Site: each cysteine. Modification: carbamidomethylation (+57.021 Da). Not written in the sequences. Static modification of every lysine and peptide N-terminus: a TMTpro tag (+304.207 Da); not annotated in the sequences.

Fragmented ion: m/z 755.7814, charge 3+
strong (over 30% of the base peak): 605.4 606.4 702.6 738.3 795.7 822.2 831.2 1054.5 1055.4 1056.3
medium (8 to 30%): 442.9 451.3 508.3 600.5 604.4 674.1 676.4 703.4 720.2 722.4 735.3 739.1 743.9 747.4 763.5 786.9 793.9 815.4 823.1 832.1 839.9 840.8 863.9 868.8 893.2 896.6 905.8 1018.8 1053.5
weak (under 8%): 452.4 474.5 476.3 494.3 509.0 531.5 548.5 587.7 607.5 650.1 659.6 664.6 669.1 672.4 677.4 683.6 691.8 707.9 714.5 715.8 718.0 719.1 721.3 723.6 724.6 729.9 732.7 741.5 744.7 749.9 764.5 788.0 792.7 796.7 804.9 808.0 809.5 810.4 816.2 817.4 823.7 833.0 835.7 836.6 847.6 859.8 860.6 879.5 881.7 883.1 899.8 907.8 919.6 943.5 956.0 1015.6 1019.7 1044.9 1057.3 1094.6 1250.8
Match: FKMPSFGVSAPGK
Conf.: confident, 99%
PTMs: only the fixed ones
Molecular formula: C87[13C]21H172N18[15N]6O25S
Monoisotopic mass: 2264.3173 Da
Precursor error: +2.2 ppm
Bonds covered: 9 of 12
From protein: Protein AHNAK2 (AHNAK2, Q8IVF2)
Protein's organism: Homo sapiens
Residues whose order the peaks leave open: F1-K2, P4-S5, P11-G12
What each peak is: 442.9 b2++, 451.3 y1, 508.3 y2 or b3++, 600.5 b5++, 605.4 y3, 606.4 y3 isotope, 674.1 b6++, 676.4 y4, 677.4 y4 isotope, 702.6 b7++, 763.5 y5, 764.5 y5 isotope, 795.7 b9++, 822.2 b10-H2O++, 831.2 b10++, 919.6 y7, 1015.6 b3, 1250.8 y10

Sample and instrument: The material is from Homo sapiens. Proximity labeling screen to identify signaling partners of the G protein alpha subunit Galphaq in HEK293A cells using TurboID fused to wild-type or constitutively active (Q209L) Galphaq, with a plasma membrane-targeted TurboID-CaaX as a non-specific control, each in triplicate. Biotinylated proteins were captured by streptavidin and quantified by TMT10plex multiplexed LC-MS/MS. Sample conditions: strain: HEK293A; material: cells; extract: streptavidin pulldown of biotinylated proteins; multiplexed conditions: Galphaq(Q209L)-TurboID, Galphaq(wild type)-TurboID, TurboID-CaaX control. Protein cleavage by trypsin. MS2 spectra: CID, acquired on Orbitrap Fusion. Fragment masses are of low resolution, good to about 0.5 m/z.